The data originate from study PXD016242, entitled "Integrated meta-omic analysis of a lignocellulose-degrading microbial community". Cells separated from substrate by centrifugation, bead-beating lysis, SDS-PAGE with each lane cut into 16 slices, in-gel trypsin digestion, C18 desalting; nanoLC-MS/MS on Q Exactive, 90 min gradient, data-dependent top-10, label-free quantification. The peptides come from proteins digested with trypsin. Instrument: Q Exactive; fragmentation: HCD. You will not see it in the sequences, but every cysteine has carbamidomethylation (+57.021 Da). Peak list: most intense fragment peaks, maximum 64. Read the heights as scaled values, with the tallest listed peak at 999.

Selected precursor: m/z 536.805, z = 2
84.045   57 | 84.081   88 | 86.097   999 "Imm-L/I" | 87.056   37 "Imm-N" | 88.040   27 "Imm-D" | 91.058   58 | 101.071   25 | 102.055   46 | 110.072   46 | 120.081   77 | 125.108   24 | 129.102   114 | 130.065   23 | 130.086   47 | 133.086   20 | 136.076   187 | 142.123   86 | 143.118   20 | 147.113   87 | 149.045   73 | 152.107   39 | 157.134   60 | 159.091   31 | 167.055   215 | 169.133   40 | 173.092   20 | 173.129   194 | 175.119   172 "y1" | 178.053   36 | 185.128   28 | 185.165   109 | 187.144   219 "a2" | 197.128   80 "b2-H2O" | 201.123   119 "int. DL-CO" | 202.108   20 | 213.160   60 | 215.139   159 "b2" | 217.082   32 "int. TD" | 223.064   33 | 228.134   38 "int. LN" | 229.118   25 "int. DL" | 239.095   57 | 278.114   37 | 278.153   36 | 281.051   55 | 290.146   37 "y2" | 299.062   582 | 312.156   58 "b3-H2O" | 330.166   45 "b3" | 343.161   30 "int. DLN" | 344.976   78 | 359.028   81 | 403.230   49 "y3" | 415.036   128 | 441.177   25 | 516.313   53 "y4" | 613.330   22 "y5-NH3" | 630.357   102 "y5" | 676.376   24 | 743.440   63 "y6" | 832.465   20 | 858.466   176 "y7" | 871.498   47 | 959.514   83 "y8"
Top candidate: LTDLNLIDR
How sure: 99%
Alternative assignments: none in contention
Modified residues: none | Formula: C46H81N13O16 | Source protein: rRNA methylase (Cthe_0696, A3DDA2) | Protein's organism: Acetivibrio thermocellus | Measured neutral mass: 1071.595 Da | Residues whose order the peaks leave open: none